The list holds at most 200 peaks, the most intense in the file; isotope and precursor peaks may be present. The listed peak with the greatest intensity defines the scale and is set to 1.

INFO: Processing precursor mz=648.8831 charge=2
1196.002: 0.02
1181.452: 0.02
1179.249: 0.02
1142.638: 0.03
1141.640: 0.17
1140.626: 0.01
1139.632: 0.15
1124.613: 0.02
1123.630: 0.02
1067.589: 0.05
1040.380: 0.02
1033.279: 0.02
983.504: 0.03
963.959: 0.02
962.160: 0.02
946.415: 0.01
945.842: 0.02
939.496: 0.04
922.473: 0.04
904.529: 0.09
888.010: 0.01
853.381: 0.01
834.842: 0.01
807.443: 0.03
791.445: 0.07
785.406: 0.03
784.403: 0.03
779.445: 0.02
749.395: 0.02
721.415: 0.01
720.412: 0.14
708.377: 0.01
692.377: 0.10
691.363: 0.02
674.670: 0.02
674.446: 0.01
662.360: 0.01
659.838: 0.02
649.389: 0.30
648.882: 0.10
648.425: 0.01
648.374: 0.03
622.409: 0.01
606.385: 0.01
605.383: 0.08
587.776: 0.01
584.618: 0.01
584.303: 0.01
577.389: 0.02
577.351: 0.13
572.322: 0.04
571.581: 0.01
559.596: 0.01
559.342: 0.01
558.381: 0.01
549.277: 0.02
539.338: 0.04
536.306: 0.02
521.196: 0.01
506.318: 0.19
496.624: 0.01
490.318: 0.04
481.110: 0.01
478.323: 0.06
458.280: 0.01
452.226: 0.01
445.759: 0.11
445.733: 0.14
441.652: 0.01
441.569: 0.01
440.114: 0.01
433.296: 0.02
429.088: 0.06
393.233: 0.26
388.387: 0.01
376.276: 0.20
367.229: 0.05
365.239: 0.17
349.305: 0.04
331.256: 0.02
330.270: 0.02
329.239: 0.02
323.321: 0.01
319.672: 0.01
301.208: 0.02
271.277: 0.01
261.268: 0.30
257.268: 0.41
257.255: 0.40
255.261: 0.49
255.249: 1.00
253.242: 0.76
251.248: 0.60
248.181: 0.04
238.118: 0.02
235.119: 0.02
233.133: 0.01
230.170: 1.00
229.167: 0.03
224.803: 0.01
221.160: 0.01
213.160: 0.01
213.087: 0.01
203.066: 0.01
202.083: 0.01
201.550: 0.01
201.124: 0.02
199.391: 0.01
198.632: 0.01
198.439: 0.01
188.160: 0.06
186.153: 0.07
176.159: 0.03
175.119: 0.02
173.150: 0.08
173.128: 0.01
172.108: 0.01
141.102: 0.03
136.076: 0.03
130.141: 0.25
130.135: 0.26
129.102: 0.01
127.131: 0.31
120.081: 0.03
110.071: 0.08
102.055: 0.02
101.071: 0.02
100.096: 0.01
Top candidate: [TMT6plex]-YLVDSNK[TMT6plex]
Confidence: 99%
PTMs: a TMT 6/10/11-plex tag on the N-terminus and a TMT 6/10/11-plex tag on K7 | Formula: C53[13C]8H99N11[15N]2O17 | Neutral mass: 1295.752 Da | Stretches of unproven order: none
Peak identities:
| m/z | ion |
|---|---|
| 230.170 | intact tag |
| 127.131 | reporter ion |
| 393.233 | b1 |
| 130.135 | reporter ion |
| 130.141 | reporter ion |
| 376.276 | y1 |
| 506.318 | b2 |
| 365.239 | a1 |
| 720.412 | b4 |
| 577.351 | y3 |
| 648.882 | precursor^2 |
| 692.377 | y4 |
| 904.529 | y6 |
| 605.383 | b3 |
| 791.445 | y5 |
| 478.323 | a2 |
| 490.318 | y2 |
| 807.443 | b5 |
| 136.076 | immonium Y |
| 779.445 | a5 |
| 577.389 | a3 |
| 559.342 | y3-H2O |
| 721.415 | b4 isotope |
| 606.385 | b3 isotope |

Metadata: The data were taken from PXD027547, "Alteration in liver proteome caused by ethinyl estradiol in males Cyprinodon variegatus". Species sampled: Cyprinodon variegatus. Conditions of this sample: run type: fraction series; material: liver; sex: male; TMT mix: 5 ethinyl estradiol 100 ng/L pools and 5 solvent control (DMSO) pools; time: 7 days exposure. Digestion was done with trypsin. The data come from LTQ Orbitrap Elite.